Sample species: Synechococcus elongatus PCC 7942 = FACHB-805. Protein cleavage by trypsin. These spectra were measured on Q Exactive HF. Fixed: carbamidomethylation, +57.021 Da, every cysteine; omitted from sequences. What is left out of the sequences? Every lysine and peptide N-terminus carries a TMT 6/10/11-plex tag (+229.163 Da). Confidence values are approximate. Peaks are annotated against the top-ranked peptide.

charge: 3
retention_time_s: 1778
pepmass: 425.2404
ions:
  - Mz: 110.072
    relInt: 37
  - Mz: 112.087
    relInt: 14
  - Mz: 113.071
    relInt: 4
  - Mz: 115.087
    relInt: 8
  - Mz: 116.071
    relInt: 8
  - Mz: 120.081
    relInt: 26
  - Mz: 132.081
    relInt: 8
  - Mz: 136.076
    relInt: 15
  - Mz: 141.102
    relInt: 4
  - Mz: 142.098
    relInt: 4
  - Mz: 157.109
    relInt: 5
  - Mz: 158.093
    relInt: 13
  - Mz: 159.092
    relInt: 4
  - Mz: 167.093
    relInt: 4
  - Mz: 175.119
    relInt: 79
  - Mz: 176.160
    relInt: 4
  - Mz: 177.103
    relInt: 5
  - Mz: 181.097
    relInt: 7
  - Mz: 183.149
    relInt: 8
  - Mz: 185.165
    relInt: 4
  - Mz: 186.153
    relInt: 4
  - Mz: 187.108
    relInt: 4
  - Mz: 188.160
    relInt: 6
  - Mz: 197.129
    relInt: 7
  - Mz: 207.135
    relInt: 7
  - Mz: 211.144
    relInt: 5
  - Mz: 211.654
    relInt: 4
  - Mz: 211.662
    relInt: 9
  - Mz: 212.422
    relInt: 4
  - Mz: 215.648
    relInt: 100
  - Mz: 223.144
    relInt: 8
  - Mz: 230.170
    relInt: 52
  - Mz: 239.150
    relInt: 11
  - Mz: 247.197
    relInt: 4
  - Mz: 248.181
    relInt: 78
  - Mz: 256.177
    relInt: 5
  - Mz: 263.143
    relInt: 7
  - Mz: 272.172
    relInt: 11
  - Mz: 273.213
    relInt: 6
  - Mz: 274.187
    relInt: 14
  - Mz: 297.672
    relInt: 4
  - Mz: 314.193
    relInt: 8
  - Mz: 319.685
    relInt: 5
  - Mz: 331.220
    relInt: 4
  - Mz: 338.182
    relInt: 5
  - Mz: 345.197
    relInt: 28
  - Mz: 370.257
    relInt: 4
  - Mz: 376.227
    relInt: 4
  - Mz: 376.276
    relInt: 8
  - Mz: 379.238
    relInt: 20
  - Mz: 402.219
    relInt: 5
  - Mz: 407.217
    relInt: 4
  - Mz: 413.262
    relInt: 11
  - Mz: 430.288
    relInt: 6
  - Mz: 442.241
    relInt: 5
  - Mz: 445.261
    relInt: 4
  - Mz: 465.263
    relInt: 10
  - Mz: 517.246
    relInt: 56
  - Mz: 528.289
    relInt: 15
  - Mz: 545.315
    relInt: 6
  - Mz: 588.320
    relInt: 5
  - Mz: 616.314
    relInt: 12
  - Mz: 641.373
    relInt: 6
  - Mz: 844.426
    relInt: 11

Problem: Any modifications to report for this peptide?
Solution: None.

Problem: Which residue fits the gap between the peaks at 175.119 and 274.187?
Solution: A gap of 99.068 fits valine (V), residue mass 99.068.

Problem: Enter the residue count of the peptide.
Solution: Its length is 9 residues.

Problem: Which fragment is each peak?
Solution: y(1) (175.119), y(2) (274.187), y(7) (844.426), b(2) (430.288), b(3) (545.315), y(1)-H2O (157.109), y(1)-NH3 (158.093), y(2)-H2O (256.177), imm R-NH3 (112.087), cleaved tag (230.170)

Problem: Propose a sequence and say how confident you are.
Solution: LSDNNINVR
Reliability: 0.95
Other candidates: n/a

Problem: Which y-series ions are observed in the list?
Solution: y1, y2 and y7.

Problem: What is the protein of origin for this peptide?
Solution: Metal dependent phosphohydrolase (Synpcc7942_1377, Q31NG2), residues 718 to 726 (shared; other genes: 1).

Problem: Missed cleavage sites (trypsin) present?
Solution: Zero.

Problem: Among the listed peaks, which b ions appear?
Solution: b2 and b3.